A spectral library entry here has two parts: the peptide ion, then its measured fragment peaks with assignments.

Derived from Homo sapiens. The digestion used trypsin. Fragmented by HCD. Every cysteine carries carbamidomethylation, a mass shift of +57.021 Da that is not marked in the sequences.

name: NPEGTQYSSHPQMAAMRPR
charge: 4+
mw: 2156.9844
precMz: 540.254
productMz: [529.273, 684.834, 766.365, 187.144, 338.182, 865.364, 136.076, 804.411, 548.258, 734.324, 110.071, 215.139, 597.802, 249.159, 307.092, 641.319, 195.076, 212.103, 129.102, 175.119, 511.246, 353.184, 603.281, 830.397, 547.929, 398.870, 199.108, 821.885, 687.340, 226.118, 488.258, 269.124, 480.745, 272.171, 377.144, 227.102, 520.760, 832.428, 120.081, 1057.515, 184.108, 456.891, 462.767, 324.119, 801.378, 277.155, 282.108, 251.121, 225.098, 416.716, 398.165, 141.066, 514.236, 511.991, 757.845, 604.327, 230.114, 901.418, 173.129, 489.975, 815.390, 341.146, 917.476, 287.135]
intensity: [100, 43, 35, 34, 33, 28, 23, 20, 17, 17, 16, 15, 14, 14, 13, 12, 11, 10, 10, 10, 10, 9, 9, 8, 8, 8, 8, 7, 7, 7, 7, 6, 6, 6, 6, 6, 6, 5, 5, 5, 5, 5, 5, 5, 5, 5, 4, 4, 4, 4, 4, 4, 4, 4, 4, 4, 4, 4, 4, 4, 4, 4, 4, 4]
annotation: ["y9²⁺", "y12²⁺", "y13²⁺", null, null, null, "imm. Y", null, null, null, "imm. H", null, "y10²⁺", null, null, "y11²⁺", "b2-NH3", "b2", null, "y1", "y13³⁺", "y9³⁺", null, "y14²⁺", null, "y10³⁺", "int(PE-CO)", "y14-NH3²⁺", null, "int(PQ)", null, "int(GTQ-H2O)", "y8²⁺", "y2", null, "int(PE)", "y9-NH3²⁺", "y7", null, null, "a2", "y12³⁺", null, "b3-NH3", null, null, null, null, "int(SH)", "y7²⁺", "b4", null, null, null, "y13-NH3²⁺", null, "int(TQ)", null, null, null, null, "b3", null, "int(GTQ)"]
ID confidence: near certain, 99%

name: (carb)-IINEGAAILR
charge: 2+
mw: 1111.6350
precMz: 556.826
productMz: [86.097, 129.102, 157.097, 287.172, 600.380, 843.465, 120.081, 244.165, 624.283, 175.119, 84.081, 729.420, 956.541, 472.323, 270.181, 199.180, 136.076, 127.087, 183.149, 228.134, 543.361, 826.436, 288.203, 270.145, 428.250, 147.113, 175.088, 274.140, 271.176, 190.119, 234.894, 244.093, 1098.939, 173.091, 733.561, 216.097, 1131.693, 173.128, 211.144, 412.150, 695.212, 130.086, 101.071, 296.687, 180.231, 355.124, 225.160, 379.440, 461.619, 115.087, 336.006, 271.142, 155.118, 192.991, 87.056, 83.807, 155.609, 142.064, 80.591]
intensity: [100, 73, 50, 42, 34, 31, 18, 18, 16, 15, 12, 12, 12, 10, 10, 10, 9, 6, 6, 6, 5, 5, 5, 5, 5, 5, 4, 4, 4, 4, 3, 3, 3, 3, 3, 3, 3, 3, 3, 3, 3, 3, 3, 3, 3, 3, 3, 3, 2, 2, 2, 2, 2, 2, 2, 2, 2, 2, 2]
annotation: ["imm. L/I", "a1", "b1", null, "y6", "y8", null, null, null, "y1", null, "y7", "y9", "y4", "b2", null, null, null, null, "int(IN)", "y5", "y8-NH3", "y2", null, null, null, null, null, "y2-NH3", null, null, "int(NE)", null, null, null, "int(NE-CO)", null, null, null, null, null, null, null, null, null, null, null, null, null, null, null, null, null, null, "imm. N", null, null, null, null]
ID confidence: near certain, 99%

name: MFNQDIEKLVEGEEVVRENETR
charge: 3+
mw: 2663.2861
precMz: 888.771
productMz: [276.166, 251.123, 120.081, 129.102, 136.075, 829.917, 175.119, 1072.544, 958.487, 773.377, 223.107, 1015.034, 893.967, 110.071, 659.318, 723.838, 279.116, 101.071, 1193.600, 243.108, 1283.637, 104.053, 251.100, 380.144, 1136.571, 201.123, 240.134, 1185.582, 147.113, 358.132, 226.081, 206.099, 393.157, 102.055, 1282.643, 1128.566, 566.289, 132.077, 262.118, 1128.049, 138.054, 636.240, 845.418, 519.252, 155.081, 752.370, 1185.079, 197.128, 200.139, 126.055, 226.118, 130.065, 133.042, 213.086, 796.057, 143.117, 215.138, 886.437, 1016.515, 341.109, 790.721, 1119.544, 130.086, 784.378]
intensity: [100, 92, 91, 85, 77, 64, 62, 57, 56, 54, 52, 51, 48, 43, 37, 36, 30, 29, 29, 28, 28, 26, 25, 24, 23, 23, 23, 23, 23, 23, 22, 21, 20, 20, 20, 19, 18, 18, 17, 16, 16, 16, 15, 15, 15, 15, 15, 14, 14, 14, 14, 13, 13, 13, 13, 13, 13, 13, 13, 13, 13, 13, 12, 12]
annotation: ["y2", "a2", "imm. F", null, null, "y14²⁺", "y1", "y18²⁺", "y16²⁺", "y13²⁺", null, "y17²⁺", "y15²⁺", null, "y11²⁺", "y12²⁺", "b2", "imm. Q", "y20²⁺", "int(NQ)", null, "imm. M", null, null, "y19²⁺", null, null, "y20-NH3²⁺ isotope", null, "int(NQD)", null, null, "b3", "imm. E", null, null, "y9²⁺", null, "int(FN)", "y19-NH3²⁺", null, "b5", null, "y4", null, null, "y20-NH3²⁺", null, null, null, null, null, null, null, null, null, null, "y7-NH3", null, null, null, "b9", null, null]
ID confidence: near certain, 99%

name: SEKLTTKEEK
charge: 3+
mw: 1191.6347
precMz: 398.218
productMz: [129.102, 84.081, 189.087, 488.786, 112.087, 217.081, 387.186, 147.113, 735.387, 258.144, 130.086, 392.214, 240.134, 276.155, 154.049, 848.470, 171.076, 533.293, 405.197, 86.097, 424.739, 634.339, 126.055, 544.303, 363.204, 479.781, 175.119, 553.307, 230.124, 458.260, 102.055, 386.210, 174.135, 480.275, 241.107, 304.077, 368.197, 532.776, 380.208, 84.045, 201.098, 830.460, 317.673, 195.113, 387.432, 523.771, 101.108, 440.249, 459.248, 258.636, 358.379, 157.108, 359.192, 350.109, 333.885, 230.149, 271.187, 417.245, 266.160, 212.139, 450.244, 143.111, 214.148, 197.164]
intensity: [100, 73, 45, 32, 20, 19, 18, 18, 18, 16, 15, 15, 14, 14, 13, 12, 12, 12, 11, 11, 10, 10, 10, 9, 8, 8, 8, 8, 8, 7, 7, 7, 7, 7, 7, 6, 6, 6, 6, 6, 6, 5, 5, 5, 5, 5, 4, 4, 4, 4, 4, 4, 4, 4, 4, 4, 4, 4, 3, 3, 3, 3, 3, 3]
annotation: ["y1-H2O", "imm. K-NH3", "a2", "y8²⁺", null, "b2", "y3-H2O", "y1", "y6", "y2-H2O", "y1-NH3", "prec-H2O³⁺", null, "y2", null, "y7", null, "y4", "y3", "imm. L/I", "y7²⁺", "y5", null, "y9-H2O²⁺", null, "y8-H2O²⁺", null, "y9²⁺", null, "b4", "imm. E", null, null, "y8-NH3²⁺", null, null, "y6²⁺", null, null, "imm. E-H2O", null, "y7-H2O", "y5²⁺", null, null, "b9²⁺", "imm. K", "b4-H2O", "b8²⁺", "y4-NH3²⁺", null, null, "y6-H2O²⁺", null, null, "int(TK)", null, null, null, "int(TK-H2O)", "b8-H2O²⁺", null, null, null]
ID confidence: near certain, 99%

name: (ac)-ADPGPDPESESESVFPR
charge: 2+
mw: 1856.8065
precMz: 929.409
productMz: [815.371, 1263.582, 367.160, 419.239, 272.171, 632.295, 1037.485, 821.415, 605.339, 270.108, 213.086, 738.334, 872.884, 593.254, 155.081, 767.346, 766.844, 482.187, 175.118, 950.457, 1475.672, 227.102, 1378.616, 1166.539, 185.091, 365.146, 806.375, 734.379, 1532.682, 809.322, 920.404, 863.883, 518.308, 1245.556, 326.133, 127.087, 255.145, 623.292, 383.156, 509.991, 708.284, 791.320, 199.108, 680.285, 1025.402, 252.134, 1193.496, 443.177, 496.204, 896.354, 924.356, 314.133, 820.367, 229.082, 321.156, 439.184, 1358.593, 641.238, 480.208, 295.177]
intensity: [100, 93, 82, 36, 29, 28, 26, 19, 17, 14, 13, 13, 12, 11, 10, 10, 8, 8, 8, 8, 7, 6, 6, 5, 5, 5, 5, 4, 4, 4, 4, 4, 4, 4, 4, 3, 3, 3, 3, 3, 3, 3, 3, 3, 2, 2, 2, 2, 2, 1, 1, 1, 1, 1, 1, 1, 1, 1, 1, 1]
annotation: ["y15²⁺", "y11", "int(DPGP)", "y3", "y2", "y11²⁺", "y9", "y7", "y5", "int(DPG)", "int(DP)", "y13²⁺", "y16²⁺", "int(PGPDPE)", "int(PG)", "y14²⁺ isotope", "y14²⁺", null, "y1", "y8", "y13", "int(PE)", "y12", "y10", "int(DP-CO)", "b4-H2O", null, "y6", "y14", null, "prec-H2O²⁺", "y16-H2O²⁺", "y4", null, "b3", "int(PG-CO)", "y2-NH3", "y11-H2O²⁺", "b4", null, null, null, "int(PE-CO)", null, null, "int(PGP)", null, "int(PESE)", null, null, null, "int(PES)", null, "b2", null, "int(PDPE)", null, null, "b5", null]
ID confidence: near certain, 99%

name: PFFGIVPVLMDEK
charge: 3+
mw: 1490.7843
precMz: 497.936
productMz: [449.219, 635.308, 169.134, 562.303, 831.429, 217.134, 245.129, 534.308, 197.129, 522.224, 258.145, 276.156, 734.376, 661.371, 391.183, 310.213, 416.218, 392.198, 556.281, 129.103, 120.081, 147.113, 360.159, 421.225, 633.378, 262.155, 302.150, 130.086, 240.134, 247.075, 290.186, 213.160, 318.181, 376.117, 420.228, 352.166, 185.165, 245.077, 441.252, 437.253, 305.045, 175.119, 373.172, 273.159, 115.087, 387.239, 425.242, 364.203, 713.487, 858.497, 459.227, 548.285, 267.657, 258.130, 462.984, 657.328, 415.234, 143.118, 205.098, 276.140, 417.249, 558.279, 326.171, 213.123]
intensity: [100, 77, 68, 62, 53, 50, 48, 47, 41, 41, 41, 40, 31, 29, 26, 24, 22, 21, 18, 17, 16, 13, 12, 12, 10, 8, 8, 8, 8, 7, 7, 6, 6, 6, 6, 6, 5, 5, 3, 3, 3, 2, 2, 2, 2, 2, 2, 2, 2, 2, 2, 2, 2, 2, 2, 2, 2, 2, 2, 2, 2, 2, 2, 2]
annotation: ["b4", "y5", "int(VP-CO)", "b5", "y7", "a2", "b2", "a5", "int(VP)", "y4", "y2-H2O", "y2", "y6", "b6", "y3", "int(IVP)", "y7²⁺", "b3", "int(PVLMD)", "y1-H2O", "imm. F", "y1", "int(LMD)", "a4", "a6", null, null, "y1-NH3", null, "int(MD)", null, "int(IV)", "int(FGI)", "int(MDE)", null, "int(FFG)", "int(IV-CO)", "int(DE)", "int(PVLM)", null, null, null, "y3-H2O", null, null, null, null, "a3", null, null, "int(VLMD)", null, null, null, null, null, null, null, "int(FG)", null, "int(FGIV)", null, null, null]
ID confidence: near certain, 99%